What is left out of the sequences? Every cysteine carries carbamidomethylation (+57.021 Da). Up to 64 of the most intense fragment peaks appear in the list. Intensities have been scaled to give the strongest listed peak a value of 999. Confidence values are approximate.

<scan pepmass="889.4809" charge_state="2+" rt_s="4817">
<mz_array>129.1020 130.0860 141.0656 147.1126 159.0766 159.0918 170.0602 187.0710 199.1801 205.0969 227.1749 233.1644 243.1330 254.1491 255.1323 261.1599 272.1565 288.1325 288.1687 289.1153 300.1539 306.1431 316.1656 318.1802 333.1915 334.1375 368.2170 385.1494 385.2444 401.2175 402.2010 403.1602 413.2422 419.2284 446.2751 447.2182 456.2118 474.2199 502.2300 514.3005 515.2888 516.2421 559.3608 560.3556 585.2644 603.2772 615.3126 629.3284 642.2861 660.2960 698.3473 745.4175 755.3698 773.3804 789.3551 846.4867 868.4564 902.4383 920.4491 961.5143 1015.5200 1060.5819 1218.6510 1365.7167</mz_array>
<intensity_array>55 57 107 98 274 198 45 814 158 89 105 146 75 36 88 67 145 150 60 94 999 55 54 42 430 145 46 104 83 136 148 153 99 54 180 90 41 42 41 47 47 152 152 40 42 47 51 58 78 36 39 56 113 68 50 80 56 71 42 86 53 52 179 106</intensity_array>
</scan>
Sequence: GELLFGTVDTWLIWK - high
Mass error: +1.2 ppm; Intensity explained: 73%; Bonds covered: 11 of 14; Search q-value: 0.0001; Source protein: Glycerol kinase (glpK, P0A6F4); Taxon: Escherichia coli; Precursor neutral mass: 1776.947 Da; Stretches of unproven order: G1-E2, G6-T7, T10-W11
Matched peaks: 147.1126 y1, 333.1915 y2, 446.2751 y3, 559.3608 y4, 846.4867 y6, 961.5143 y7, 1060.5819 y8, 1218.6510 y10, 1365.7167 y11, 187.0710 b2, 300.1539 b3, 413.2422 b4, 129.1020 y1-H2O, 130.0860 y1-NH3, 316.1656 y2-NH3, 159.0766 a2, 385.2444 a4, 199.1801 int LL-CO, 205.0969 int FG, 227.1749 int LL, 233.1644 int LF-CO, 243.1330 int EL, 261.1599 int LF, 288.1325 int TW, 306.1431 int FGT, 318.1802 int LFG, 385.1494 int DTW-H2O, 401.2175 int TWL, 403.1602 int DTW, 419.2284 int LFGT, 502.2300 int VDTW, 514.3005 int TWLI, 516.2421 int DTWL, 159.0918 W immonium

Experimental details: The specimen is from Escherichia coli. The sample was digested using trypsin. MS instrument: Q Exactive | fragmentation: HCD.